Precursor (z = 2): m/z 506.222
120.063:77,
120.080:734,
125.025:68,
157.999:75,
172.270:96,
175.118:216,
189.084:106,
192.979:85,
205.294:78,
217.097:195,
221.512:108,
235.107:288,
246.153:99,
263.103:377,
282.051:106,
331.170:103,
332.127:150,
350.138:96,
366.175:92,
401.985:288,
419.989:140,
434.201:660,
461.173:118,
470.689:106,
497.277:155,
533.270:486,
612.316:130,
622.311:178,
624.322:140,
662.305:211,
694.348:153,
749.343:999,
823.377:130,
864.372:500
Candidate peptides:
1. FDSEVSGDR (confident, 99%)
Calculated monoisotopic mass: 1010.4305 Da | Share of listed intensity explained: 60% | Precursor neutral mass: 1010.429 Da
Annotated peaks: 120.08: immonium F, 175.12: y1, 235.11: a2, 263.10: b2, 332.13: b3-18, 350.14: b3, 434.20: y4, 533.27: y5, 749.34: y7, 864.37: y8

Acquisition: Origin (species): Arabidopsis thaliana. Protease: trypsin. The instrument was LTQ Orbitrap.